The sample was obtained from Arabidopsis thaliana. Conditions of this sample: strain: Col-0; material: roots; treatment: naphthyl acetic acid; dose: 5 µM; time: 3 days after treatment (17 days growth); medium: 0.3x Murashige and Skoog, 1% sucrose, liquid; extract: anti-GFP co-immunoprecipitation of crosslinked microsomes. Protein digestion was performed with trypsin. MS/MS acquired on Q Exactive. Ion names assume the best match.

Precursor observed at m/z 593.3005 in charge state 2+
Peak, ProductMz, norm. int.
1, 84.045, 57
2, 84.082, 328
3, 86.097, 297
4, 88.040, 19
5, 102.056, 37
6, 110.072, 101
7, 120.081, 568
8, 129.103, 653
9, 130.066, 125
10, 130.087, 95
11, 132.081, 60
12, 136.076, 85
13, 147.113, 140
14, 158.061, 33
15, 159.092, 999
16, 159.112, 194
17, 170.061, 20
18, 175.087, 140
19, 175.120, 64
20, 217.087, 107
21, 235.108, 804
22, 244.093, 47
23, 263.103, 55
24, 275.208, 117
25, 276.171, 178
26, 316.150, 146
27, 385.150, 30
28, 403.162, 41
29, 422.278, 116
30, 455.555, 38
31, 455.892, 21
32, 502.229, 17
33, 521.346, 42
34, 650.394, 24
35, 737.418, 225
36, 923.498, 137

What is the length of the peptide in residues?
Number of residues: 9.

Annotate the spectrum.
147.113 (y1 +K), 275.208 (y2 +K), 422.278 (y3 +F), 521.346 (y4 +V), 650.394 (y5 +E), 737.418 (y6 +S), 923.498 (y7 +W), 263.103 (b2 +DF), 129.103 (y1-H2O), 130.087 (y1-NH3), 88.040 (a1), 235.108 (a2), 276.171 (internal FK), 316.150 (internal SEV), 385.150 (internal WSE-H2O), 403.162 (internal WSE), 502.229 (internal WSEV), 84.045 (E-H2O immonium), 84.082 (K-NH3 immonium), 102.056 (E immonium), 120.081 (F immonium), 159.092 (W immonium)

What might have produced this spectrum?
DFWSEVFKK
Confidence: 0.99

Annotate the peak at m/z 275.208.
At m/z 275.208: y2, corresponding to the last 2 residues (KK), charge 1+.

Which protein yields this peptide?
Transport protein particle (TRAPP) component (TRAPPC6, Q9CAW4), residues 72 to 80 (shared; other genes: 2).

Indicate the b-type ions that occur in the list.
b2.

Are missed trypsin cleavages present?
The missed-cleavage count is 1, with no cut after K8.